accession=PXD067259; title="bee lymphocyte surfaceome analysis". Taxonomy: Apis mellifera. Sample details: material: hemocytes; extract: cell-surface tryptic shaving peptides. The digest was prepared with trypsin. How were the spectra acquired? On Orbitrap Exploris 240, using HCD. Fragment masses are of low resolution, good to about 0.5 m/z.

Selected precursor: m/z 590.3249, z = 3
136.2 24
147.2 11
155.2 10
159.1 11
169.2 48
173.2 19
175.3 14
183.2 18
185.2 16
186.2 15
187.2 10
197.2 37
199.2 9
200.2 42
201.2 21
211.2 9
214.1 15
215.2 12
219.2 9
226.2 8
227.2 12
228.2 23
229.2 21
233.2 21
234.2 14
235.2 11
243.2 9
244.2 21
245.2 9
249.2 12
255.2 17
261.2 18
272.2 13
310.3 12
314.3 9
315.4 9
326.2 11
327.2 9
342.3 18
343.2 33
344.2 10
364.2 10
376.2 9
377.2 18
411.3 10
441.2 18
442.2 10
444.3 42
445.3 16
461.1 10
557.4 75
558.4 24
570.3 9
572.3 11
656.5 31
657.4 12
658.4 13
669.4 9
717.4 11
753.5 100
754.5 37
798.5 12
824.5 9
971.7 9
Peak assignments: 175.3 y1 +R, 272.2 y2 +P, 343.2 y3 +A, 444.3 y4 +T, 557.4 y5 +I, 656.5 y6 +V, 753.5 y7 +P, 824.5 y8 +A, 971.7 y9 +F, 228.2 b2 +NI, 342.3 b3 +N, 441.2 b4 +V, 570.3 b5 +E, 669.4 b6 +V, 798.5 b7 +E, 255.2 y2-17, 326.2 y3-17, 200.2 a2, 314.3 a3, 445.3 y4 isotope, 558.4 y5 isotope, 657.4 y6 isotope, 754.5 y7 isotope
Likeliest peptide: NINVEVEFAPVITAPR
Confidence in the match: very high, 99%
Formula: C80H129N21O24
Monoisotopic mass: 1767.9519 Da
Precursor error: +0.5 ppm
Matched intensity: 50%
Cleavages seen: 14 of 15
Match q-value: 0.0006
Protein match: Lachesin isoform X1 (414035, A0A7M7R7G1)
Protein's organism: Apis mellifera
Observed mass: 1767.953 Da